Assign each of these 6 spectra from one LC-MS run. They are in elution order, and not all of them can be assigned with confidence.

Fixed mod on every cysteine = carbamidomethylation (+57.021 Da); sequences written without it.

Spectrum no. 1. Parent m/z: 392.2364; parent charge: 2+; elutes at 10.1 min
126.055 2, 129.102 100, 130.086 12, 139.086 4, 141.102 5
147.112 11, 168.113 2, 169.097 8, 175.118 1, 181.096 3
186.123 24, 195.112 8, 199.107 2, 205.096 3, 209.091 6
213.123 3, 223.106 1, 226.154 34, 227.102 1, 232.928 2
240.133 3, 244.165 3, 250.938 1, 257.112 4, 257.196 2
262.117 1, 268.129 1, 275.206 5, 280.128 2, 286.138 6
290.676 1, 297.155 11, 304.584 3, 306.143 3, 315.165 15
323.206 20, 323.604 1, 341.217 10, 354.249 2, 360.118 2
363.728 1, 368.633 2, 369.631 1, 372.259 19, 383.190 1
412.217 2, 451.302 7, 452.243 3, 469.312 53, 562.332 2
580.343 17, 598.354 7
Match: GKEPPKK
Posterior probability: 0.99
Modifications: none | Theoretical neutral mass: 782.4650 Da | Bonds covered: 6 of 6 | Taxon: Mus musculus
Peak labels:
y1-H2O 129.102
y1-NH3 130.086
y1 147.112
b2-H2O 168.113
b2-NH3 169.097
b2 186.123
int(PP) 195.112
int(EP-CO) 199.107
int(EP-H2O) 209.091
int(PK) 226.154
int(EP) 227.102
y2-H2O 257.196
y2 275.206
y5-H2O 2+ 290.676
b3-H2O 297.155
b3 315.165
int(PPK) 323.206
y3-H2O 354.249
y6 2+ 363.728
y3 372.259
b4 412.217
y4-H2O 451.302
y4 469.312
y5-H2O 580.343
y5 598.354

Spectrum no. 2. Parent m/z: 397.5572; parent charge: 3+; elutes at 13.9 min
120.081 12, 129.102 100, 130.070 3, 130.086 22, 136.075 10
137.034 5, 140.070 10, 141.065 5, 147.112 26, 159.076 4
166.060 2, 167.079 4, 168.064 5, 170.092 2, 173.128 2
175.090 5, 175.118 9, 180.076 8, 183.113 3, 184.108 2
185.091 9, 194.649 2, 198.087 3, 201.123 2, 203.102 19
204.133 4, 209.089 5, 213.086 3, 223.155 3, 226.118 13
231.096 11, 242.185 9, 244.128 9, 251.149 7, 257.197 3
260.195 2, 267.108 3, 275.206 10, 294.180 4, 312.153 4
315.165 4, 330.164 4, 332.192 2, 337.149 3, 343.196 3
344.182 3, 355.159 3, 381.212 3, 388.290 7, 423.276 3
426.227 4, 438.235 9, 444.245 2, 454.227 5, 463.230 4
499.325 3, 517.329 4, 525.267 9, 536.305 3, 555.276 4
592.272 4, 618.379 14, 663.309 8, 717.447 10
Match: TEDKVTELKK
Posterior probability: 0.99
Modifications: none | Theoretical neutral mass: 1189.6554 Da | Bonds covered: 8 of 9 | Taxon: Mus musculus
Peak labels:
y1-H2O 129.102
y1-NH3 130.086
y1 147.112
y3 2+ 194.649
a2 203.102
b2-H2O 213.086
b2 231.096
y2-H2O 257.197
y2 275.206
int(VTE-H2O) 312.153
int(VTE) 330.164
int(DKV) 343.196
int(TEL) 344.182
y3 388.290
y7 2+ 423.276
int(DKVT) 444.245
y4-H2O 499.325
y4 517.329
y9-H2O 2+ 536.305
b5-H2O 555.276
y5 618.379
y6 717.447

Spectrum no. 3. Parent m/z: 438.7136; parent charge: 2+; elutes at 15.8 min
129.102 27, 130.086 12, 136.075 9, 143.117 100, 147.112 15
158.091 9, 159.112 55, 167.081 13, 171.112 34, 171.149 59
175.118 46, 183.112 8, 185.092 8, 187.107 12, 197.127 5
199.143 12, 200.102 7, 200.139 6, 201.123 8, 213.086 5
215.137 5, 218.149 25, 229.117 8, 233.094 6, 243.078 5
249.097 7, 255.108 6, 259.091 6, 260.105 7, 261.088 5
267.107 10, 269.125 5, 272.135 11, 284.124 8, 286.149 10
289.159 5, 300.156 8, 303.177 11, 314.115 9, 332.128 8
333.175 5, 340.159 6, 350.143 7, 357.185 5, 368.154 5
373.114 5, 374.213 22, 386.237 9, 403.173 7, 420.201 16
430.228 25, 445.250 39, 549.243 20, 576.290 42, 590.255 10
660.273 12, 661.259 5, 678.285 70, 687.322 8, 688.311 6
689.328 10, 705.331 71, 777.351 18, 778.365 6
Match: VVEEMNR
Posterior probability: 0.99
Modifications: none | Theoretical neutral mass: 875.4171 Da | Bonds covered: 6 of 6 | Taxon: Mus musculus
Peak labels:
y1-NH3 158.091
a2 171.149
y1 175.118
b2 199.143
y2-NH3 272.135
y2 289.159
y3-NH3 403.173
y3 420.201
y4 549.243
y5-H2O 660.273
y5-NH3 661.259
y5 678.285
y6 777.351

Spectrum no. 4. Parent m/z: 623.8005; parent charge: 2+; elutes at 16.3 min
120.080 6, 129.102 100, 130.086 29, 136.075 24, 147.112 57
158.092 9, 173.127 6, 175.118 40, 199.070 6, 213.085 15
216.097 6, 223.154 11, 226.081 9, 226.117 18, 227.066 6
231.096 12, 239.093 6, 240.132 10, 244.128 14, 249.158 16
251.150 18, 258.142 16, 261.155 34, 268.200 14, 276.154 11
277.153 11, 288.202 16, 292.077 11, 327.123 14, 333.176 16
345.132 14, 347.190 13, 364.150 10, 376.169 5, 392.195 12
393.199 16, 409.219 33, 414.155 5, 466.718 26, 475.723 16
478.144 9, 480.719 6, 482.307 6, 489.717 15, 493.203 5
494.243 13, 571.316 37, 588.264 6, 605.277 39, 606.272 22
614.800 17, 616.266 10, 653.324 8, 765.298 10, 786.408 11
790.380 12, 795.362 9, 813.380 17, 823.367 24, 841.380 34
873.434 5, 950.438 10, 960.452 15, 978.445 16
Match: QGTSSSQPGELR
Posterior probability: 0.90
Modifications: none | Theoretical neutral mass: 1245.5949 Da | Bonds covered: 5 of 11 | Taxon: Mus musculus
Peak labels:
a2 158.092
y1 175.118
y2 288.202
y5 571.316
parent-H2O 2+ 614.800
y7 786.408
y8 873.434

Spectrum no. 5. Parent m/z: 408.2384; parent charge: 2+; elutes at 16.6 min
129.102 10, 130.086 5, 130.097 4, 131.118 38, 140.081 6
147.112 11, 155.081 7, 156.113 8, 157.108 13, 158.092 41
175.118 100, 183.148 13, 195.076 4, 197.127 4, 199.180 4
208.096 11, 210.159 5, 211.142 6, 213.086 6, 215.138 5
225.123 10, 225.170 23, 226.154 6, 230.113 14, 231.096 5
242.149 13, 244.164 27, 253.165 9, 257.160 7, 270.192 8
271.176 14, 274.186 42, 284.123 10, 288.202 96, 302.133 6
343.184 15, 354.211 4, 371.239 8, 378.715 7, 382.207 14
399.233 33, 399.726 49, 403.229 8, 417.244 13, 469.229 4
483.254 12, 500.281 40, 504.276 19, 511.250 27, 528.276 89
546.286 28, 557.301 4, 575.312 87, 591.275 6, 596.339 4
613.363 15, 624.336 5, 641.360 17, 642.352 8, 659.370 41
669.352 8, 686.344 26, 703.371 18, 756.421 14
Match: no confident match

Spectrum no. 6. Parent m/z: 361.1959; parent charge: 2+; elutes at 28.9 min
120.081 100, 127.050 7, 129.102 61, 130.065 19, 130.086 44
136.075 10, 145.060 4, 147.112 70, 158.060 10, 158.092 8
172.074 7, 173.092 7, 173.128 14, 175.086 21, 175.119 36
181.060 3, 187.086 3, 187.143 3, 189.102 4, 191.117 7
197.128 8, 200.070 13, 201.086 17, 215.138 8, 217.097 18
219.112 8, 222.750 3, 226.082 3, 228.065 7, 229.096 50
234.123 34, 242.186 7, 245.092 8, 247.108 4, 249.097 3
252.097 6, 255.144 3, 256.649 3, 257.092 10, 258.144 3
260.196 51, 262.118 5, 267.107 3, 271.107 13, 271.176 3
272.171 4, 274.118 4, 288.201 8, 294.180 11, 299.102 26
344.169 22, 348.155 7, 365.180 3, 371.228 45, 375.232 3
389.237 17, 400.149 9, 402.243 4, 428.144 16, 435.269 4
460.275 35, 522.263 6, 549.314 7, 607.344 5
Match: no reliable match

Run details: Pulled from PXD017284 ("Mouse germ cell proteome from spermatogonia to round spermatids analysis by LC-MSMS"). Sample origin: Mus musculus. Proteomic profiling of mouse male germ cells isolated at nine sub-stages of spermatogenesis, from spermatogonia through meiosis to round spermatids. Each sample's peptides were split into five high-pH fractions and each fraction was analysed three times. Sample details: material: male germ cells; fraction: fraction 1. Proteolysis: trypsin. Fragmentation: HCD; instrument: Q Exactive HF.